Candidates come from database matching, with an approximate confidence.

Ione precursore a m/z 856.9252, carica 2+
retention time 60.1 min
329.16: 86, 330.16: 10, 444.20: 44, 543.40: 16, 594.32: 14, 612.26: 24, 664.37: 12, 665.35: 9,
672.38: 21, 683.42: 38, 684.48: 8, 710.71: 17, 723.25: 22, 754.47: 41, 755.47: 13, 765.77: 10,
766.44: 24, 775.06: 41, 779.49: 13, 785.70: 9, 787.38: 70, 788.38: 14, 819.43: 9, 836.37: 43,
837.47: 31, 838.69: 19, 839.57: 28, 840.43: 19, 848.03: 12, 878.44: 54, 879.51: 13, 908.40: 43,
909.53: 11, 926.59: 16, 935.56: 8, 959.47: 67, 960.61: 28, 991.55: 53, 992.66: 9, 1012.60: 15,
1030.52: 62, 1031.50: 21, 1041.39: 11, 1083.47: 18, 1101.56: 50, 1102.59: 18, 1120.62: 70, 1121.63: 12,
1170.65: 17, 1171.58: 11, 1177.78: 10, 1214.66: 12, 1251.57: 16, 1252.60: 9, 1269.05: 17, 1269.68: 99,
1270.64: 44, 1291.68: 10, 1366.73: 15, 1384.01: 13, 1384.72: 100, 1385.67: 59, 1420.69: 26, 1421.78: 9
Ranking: {"AAVADALAATADEVDPGR": "99%"}
Chemical formula: C71H117N21O28
Share of listed intensity explained: 59%
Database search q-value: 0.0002
Protein: Peptidase (JK351_05745, A0A8T5C1N6)
Observed mass: 1711.836 Da
Residues whose order the peaks leave open: A1-A6, T10-A11, P16-R18
Peak annotations: 1384.72: b15; 1269.68: b14; 329.16: y3; 787.38: y7; 959.47: y9; 1030.52: y10; 1385.67: b15 13C; 1101.56: y11; 444.20: y4; 1270.64: b14 13C; 754.47: b9; 683.42: b8; 960.61: y9 13C; 612.26: b7; 672.38: y6; 1031.50: y10 13C; 1102.59: y11 13C; 1170.65: b13; 1251.57: b14-H2O; 543.40: y5; 926.59: b11; 1366.73: b15-H2O; 788.38: y7 13C; 594.32: b7-H2O; 755.47: b9 13C; 848.03: parent-H2O++; 1214.66: y12; 1171.58: b13 13C; 1252.60: b14-H2O 13C; 684.48: b8 13C

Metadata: The sample analysed here came from Haloferax volcanii. Sample details: strain: H66; genotype: wild type; material: cells; extract: cytosolic fraction; medium: Hv-Ca medium with uracil; time: exponential phase (OD650 0.6-0.74). Digestion enzyme: trypsin. Fragmentation by CID; spectra measured on LTQ Orbitrap Velos. Fragment m/z values are accurate only to about 0.5.